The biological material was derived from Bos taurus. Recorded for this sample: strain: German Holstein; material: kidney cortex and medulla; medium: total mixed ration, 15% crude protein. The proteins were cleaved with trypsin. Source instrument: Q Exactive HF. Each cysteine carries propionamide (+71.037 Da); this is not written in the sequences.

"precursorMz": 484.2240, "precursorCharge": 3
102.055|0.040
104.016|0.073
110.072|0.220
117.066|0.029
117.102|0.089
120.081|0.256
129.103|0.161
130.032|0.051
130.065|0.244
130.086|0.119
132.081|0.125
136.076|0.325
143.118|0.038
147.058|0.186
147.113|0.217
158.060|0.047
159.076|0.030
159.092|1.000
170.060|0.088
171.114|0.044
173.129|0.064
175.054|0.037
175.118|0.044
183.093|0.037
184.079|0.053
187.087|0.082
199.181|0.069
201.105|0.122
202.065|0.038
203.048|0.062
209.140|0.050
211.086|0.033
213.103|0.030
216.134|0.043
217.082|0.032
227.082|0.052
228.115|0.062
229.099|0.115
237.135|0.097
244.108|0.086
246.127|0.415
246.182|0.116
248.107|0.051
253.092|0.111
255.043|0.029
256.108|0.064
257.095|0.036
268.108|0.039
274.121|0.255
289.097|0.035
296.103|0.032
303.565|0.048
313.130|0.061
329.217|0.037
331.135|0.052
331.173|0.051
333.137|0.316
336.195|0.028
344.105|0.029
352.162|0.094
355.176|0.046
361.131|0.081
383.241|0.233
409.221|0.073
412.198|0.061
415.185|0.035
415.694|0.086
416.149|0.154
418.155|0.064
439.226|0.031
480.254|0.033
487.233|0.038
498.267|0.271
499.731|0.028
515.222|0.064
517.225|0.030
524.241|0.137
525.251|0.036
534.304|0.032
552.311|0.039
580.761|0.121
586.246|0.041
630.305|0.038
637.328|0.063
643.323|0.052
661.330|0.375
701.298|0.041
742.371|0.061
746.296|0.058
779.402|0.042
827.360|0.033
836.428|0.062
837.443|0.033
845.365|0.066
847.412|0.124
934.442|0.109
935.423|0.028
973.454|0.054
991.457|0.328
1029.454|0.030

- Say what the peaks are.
  110.072: imm(H); 129.103: y1-H2O; 130.086: y1-NH3; 136.076: imm(Y); 147.113: y1; 159.092: imm(W); 209.140: int HV-CO; 237.135: int HV; 244.108: int WG; 246.127: a2; 246.182: y2; 253.092: int DH; 256.108: b2-H2O; 274.121: b2; 331.173: y5++; 333.137: int CW-CO; 352.162: int DHV; 361.131: int CW; 383.241: y3; 415.694: y6-NH3++; 418.155: int CWG; 480.254: y4-H2O; 487.233: y8-H2O++; 498.267: y4; 515.222: int YDHV; 517.225: b4; 580.761: y9-NH3++; 586.246: b5-H2O; 643.323: y5-H2O; 661.330: y5; 847.412: y6; 934.442: y7; 973.454: y8-H2O; 991.457: y8

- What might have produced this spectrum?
  VCWGSWYDHVK, 99%

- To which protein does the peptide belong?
  Sulfotransferase (LOC100300896, A0AAA9RW31), residues 170 to 180; it is shared, with other genes numbering 2.

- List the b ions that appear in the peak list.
  b2 and b4.

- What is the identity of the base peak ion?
  m/z 159.092 is labelled imm(W), which refers to the immonium ion of tryptophan.